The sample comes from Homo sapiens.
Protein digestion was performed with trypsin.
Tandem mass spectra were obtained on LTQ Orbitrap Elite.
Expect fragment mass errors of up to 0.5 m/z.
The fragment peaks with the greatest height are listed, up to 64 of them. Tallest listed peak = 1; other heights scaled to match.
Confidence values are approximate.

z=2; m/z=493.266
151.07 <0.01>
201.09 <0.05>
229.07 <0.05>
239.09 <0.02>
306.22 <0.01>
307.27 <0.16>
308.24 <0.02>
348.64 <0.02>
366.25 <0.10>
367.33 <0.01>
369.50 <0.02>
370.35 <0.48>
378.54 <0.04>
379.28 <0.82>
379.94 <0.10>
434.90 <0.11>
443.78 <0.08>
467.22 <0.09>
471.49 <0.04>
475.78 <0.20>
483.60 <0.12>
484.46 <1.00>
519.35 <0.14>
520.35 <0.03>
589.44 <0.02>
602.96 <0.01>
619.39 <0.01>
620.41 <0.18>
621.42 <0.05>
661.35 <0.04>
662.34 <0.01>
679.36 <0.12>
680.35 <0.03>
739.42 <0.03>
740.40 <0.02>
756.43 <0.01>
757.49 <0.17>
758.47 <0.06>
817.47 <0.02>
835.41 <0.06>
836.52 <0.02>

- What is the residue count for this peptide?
  Residues: 9.

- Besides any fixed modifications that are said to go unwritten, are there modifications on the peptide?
  Yes, record a SILAC label on K9.

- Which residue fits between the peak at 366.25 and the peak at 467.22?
  The gap amounts to 100.97; the matching residue is threonine (T) at residue mass 101.05.

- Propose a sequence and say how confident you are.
  VEHTPDGVK(+4.03)
Confidence: near certain, 99%

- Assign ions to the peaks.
  201.09: a2 | 229.07: b2 | 307.27: y3 | 366.25: b3 | 367.33: b3 iso1 | 370.35: y7-H2O++ | 379.28: y7++ | 434.90: y8-H2O++ | 443.78: y8++ | 467.22: b4 | 484.46: precursor-H2O++ | 519.35: y5 | 520.35: y5 iso1 | 620.41: y6 | 621.42: y6 iso1 | 661.35: b6-H2O | 662.34: b6-H2O iso1 | 679.36: b6 | 680.35: b6 iso1 | 739.42: y7-H2O | 757.49: y7 | 758.47: y7 iso1 | 835.41: b8 | 836.52: b8 iso1

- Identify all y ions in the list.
  y3, y5, y6, y7 and y8.

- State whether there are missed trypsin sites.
  It has none.